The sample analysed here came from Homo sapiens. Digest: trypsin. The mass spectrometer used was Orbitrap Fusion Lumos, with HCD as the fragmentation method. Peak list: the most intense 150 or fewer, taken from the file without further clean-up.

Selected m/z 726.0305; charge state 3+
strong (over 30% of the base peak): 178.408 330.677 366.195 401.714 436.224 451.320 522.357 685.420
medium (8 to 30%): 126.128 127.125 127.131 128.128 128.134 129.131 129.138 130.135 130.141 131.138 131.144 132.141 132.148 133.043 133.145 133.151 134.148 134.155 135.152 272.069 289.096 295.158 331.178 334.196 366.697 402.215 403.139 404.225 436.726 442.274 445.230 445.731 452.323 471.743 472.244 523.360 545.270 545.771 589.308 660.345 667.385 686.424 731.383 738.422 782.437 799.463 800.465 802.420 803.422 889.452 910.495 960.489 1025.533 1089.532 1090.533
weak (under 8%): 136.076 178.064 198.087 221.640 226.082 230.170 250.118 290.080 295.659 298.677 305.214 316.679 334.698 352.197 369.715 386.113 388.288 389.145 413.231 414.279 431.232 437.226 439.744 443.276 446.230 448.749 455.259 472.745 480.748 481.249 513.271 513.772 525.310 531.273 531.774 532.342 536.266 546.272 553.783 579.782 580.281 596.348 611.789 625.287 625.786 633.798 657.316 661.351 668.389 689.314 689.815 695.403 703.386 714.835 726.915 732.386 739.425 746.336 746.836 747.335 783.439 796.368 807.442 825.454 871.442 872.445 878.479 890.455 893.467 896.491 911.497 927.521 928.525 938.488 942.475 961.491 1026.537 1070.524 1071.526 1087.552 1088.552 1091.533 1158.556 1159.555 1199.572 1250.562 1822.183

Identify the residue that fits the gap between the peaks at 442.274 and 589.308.
The gap is 147.034, which matches methionine (M) with oxidation, residue mass 147.035.

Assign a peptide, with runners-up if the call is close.
[TMTpro]-HM[Oxidation]AAASAEC[Carbamidomethyl]QNYAK[TMTpro] [99%]

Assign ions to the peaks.
522.357 y2 | 451.320 y1 | 685.420 y3 | 366.195 b4++ | 330.677 b3++ | 436.224 b6-H2O++ | 401.714 b5++ | 799.463 y4 | 471.743 b7-H2O++ | 545.270 b8++ | 442.274 b1 | 1089.532 b8 | 436.726 b6-H2O++ 13C | 523.360 y2 13C | 295.158 b2++ | 731.383 b4 | 366.697 b4++ 13C | 802.420 b5 | 472.244 b7-H2O++ 13C | 445.230 b6++ | 545.771 b8++ 13C | 131.138 reporter ion | 331.178 b3++ 13C | 130.135 reporter ion | 402.215 b5++ 13C | 127.131 reporter ion | 686.424 y3 13C | 133.145 reporter ion | 132.141 reporter ion | 128.128 reporter ion | 1025.533 b8-CH4SO | 289.096 internal C[Carbamidomethyl]Q | 452.323 y1 13C | 800.465 y4 13C | 129.138 reporter ion | 134.155 reporter ion | 126.128 reporter ion | 131.144 reporter ion | 1090.533 b8 13C | 133.151 reporter ion | 130.141 reporter ion | 135.152 reporter ion | 889.452 b6 | 660.345 b3 | 910.495 y5-NH3 | 134.148 reporter ion | 129.131 reporter ion | 738.422 b5-CH4SO | 127.125 reporter ion | 667.385 b4-CH4SO | 128.134 reporter ion | 445.731 b6++ 13C | 403.139 internal C[Carbamidomethyl]QN | 132.148 reporter ion | 782.437 y4-NH3 | 272.069 internal EC[Carbamidomethyl]-H2O | 589.308 b2 | 803.422 b5 13C | 133.043 immonium C(cam) | 960.489 b7 | 927.521 y5 | 480.748 b7++ | 305.214 tag ion | 414.279 a1 | 961.491 b7 13C | 625.287 b9++ | 1026.537 b8-CH4SO 13C | 136.076 immonium Y | 1087.552 y6 | 871.442 b6-H2O | 732.386 b4 13C | 890.455 b6 13C | 911.497 y5-NH3 13C | 689.314 b10++ | 625.786 b9++ 13C | 825.454 b6-CH4SO | 481.249 b7++ 13C | 295.659 b2++ 13C | 525.310 b2-CH4SO | 942.475 b7-H2O | 746.336 b11++ | 896.491 b7-CH4SO | 1088.552 y6 13C | 596.348 b3-CH4SO | 689.815 b10++ 13C | 1070.524 y6-NH3 | 437.226 b6-H2O++ 13C2 | 1091.533 b8 13C2 | 1071.526 y6-NH3 13C | 290.080 internal EC[Carbamidomethyl] | 746.836 b11++ 13C | 739.425 b5-CH4SO 13C | 928.525 y5 13C | 472.745 b7-H2O++ 13C2 | 546.272 b8++ 13C2 | 872.445 b6-H2O 13C | 668.389 b4-CH4SO 13C | 714.835 y10-NH3++ | 443.276 b1 13C | 536.266 b8-H2O++ | 703.386 a4 | 783.439 y4-NH3 13C | 221.640 b1++ | 747.335 b11++ 13C2 | 1199.572 y7-NH3 | 446.230 b6++ 13C2 | 661.351 b3 13C

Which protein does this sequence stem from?
Ribosome-binding protein 1 (RRBP1, Q9P2E9), residues 1208 to 1221.

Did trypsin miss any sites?
No missed cleavages.

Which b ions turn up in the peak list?
b1, b2, b3, b4, b5, b6, b7, b8, b9, b10 and b11.

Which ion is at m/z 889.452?
The peak at m/z 889.452 is assigned to b6, which represents the first 6 residues (HMAAAS), charge 1+.